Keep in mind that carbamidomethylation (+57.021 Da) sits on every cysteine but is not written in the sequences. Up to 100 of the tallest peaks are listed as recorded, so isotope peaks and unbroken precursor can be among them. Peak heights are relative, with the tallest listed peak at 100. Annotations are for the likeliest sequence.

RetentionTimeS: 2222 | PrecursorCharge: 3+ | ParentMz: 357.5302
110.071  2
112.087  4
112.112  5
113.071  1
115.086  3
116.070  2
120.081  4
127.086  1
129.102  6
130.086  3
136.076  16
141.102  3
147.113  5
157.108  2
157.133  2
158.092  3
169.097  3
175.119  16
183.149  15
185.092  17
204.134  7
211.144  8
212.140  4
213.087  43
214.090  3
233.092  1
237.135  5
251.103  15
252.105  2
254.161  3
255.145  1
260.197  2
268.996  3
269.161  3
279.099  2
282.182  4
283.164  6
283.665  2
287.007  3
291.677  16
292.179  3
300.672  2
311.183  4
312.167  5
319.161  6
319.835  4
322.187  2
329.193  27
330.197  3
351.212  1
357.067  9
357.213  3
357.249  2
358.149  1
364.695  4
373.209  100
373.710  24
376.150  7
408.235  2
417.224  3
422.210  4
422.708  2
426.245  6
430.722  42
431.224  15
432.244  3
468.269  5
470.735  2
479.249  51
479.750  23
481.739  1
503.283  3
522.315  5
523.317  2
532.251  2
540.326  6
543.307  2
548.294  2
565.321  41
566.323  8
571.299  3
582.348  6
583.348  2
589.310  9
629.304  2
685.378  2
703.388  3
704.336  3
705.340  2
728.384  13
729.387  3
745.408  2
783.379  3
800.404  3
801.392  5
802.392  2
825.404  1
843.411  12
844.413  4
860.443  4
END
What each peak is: 373.209 -> y6²⁺ | 479.249 -> y8²⁺ | 213.087 -> internal PD | 430.722 -> y7²⁺ | 565.321 -> y5-NH3 | 329.193 -> y3 | 373.710 -> y6²⁺ M+1 | 479.750 -> y8²⁺ M+1 | 185.092 -> internal PD-CO | 175.119 -> y1 | 136.076 -> immonium Y | 291.677 -> y5²⁺ | 251.103 -> internal DY-CO | 431.224 -> y7²⁺ M+1 | 183.149 -> a2 | 728.384 -> y6-NH3 | 843.411 -> y7-NH3 | 211.144 -> b2 | 566.323 -> y5-NH3 M+1 | 376.150 -> internal PDY | 283.164 -> y5-NH3²⁺ | 582.348 -> y5 | 468.269 -> y4-NH3 | 312.167 -> y3-NH3 | 364.695 -> y6-NH3²⁺ | 319.835 -> y8³⁺ | 860.443 -> y7 | 112.087 -> immonium R-NH3 | 311.183 -> y3-H2O | 422.210 -> y7-NH3²⁺ | 844.413 -> y7-NH3 M+1 | 214.090 -> internal PD M+1 | 292.179 -> y5²⁺ M+1 | 729.387 -> y6-NH3 M+1 | 254.161 -> internal PR | 330.197 -> y3 M+1 | 417.224 -> internal YPR | 158.092 -> y1-NH3 | 532.251 -> internal DYPR | 470.735 -> y8-NH3²⁺ | 629.304 -> internal PDYPR | 745.408 -> y6 | 283.665 -> y5-NH3²⁺ M+1 | 157.108 -> y1-H2O | 279.099 -> internal DY | 583.348 -> y5 M+1 | 252.105 -> internal DY-CO M+1 | 422.708 -> y7-NH3²⁺ M+1 | 408.235 -> internal PRPG | 351.212 -> internal PRP
Rank 1: LPDYPRPGR 0.99
PTMs: none; Precursor mass error: +1.8 ppm; Matched intensity: 79%; Organism: Homo sapiens; Stretches of unproven order: P5-R6, P7-G8

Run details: The sample material stems from Homo sapiens. Sample conditions: clinical group: histologically normal; time: adult; material: frontal cortex; extract: SDS-PAGE gel protein fractionation; method: gel fractionation, LTQ Orbitrap Elite; fraction: 04. The proteins had been digested by trypsin. Dissociation method: HCD.